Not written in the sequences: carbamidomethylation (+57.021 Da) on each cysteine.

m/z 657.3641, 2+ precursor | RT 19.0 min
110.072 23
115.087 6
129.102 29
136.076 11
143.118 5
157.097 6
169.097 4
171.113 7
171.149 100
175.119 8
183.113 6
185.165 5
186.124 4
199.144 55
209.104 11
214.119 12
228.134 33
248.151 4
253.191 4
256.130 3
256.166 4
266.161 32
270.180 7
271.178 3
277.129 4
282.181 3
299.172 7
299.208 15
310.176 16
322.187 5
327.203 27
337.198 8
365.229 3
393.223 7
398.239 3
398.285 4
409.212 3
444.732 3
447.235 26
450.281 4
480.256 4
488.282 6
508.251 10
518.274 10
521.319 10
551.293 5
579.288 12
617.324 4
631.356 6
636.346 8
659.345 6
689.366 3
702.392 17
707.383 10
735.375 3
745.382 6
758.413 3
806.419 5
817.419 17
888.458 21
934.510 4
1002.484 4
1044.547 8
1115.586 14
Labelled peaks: 310.176 (y2), 447.235 (y3), 518.274 (y4), 631.356 (y5), 702.392 (y6), 817.419 (y7), 409.212 (y7^2), 888.458 (y8), 444.732 (y8^2), 1044.547 (y10), 1115.586 (y11), 199.144 (b2), 270.180 (b3), 327.203 (b4), 171.149 (a2), 299.208 (a4), 129.102 (internal-GV-CO), 143.118 (internal-VA-CO), 157.097 (internal-GV), 171.113 (internal-VA), 209.104 (internal-AH), 228.134 (internal-VAG), 256.166 (internal-ALA), 266.161 (internal-HK), 299.172 (internal-AGVA), 322.187 (internal-LAH), 337.198 (internal-AHK), 393.223 (internal-ALAH), 450.281 (internal-LAHK), 110.072 (imm(H)), 136.076 (imm(Y))
Top hit: VVAGVAN(deam)ALAHKY (confidence 0.99)
PTMs: deamidation on N7
Chemical formula: C60H96N16O17
Calculated mass: 1312.7139 Da
Error: -0.2 ppm
Matched intensity: 75%
Cleavages seen: 10 of 12
Precursor neutral mass: 1312.714 Da
Stretches of unproven order: K12-Y13

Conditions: Species of origin: Homo sapiens. Peptides were fragmented with HCD.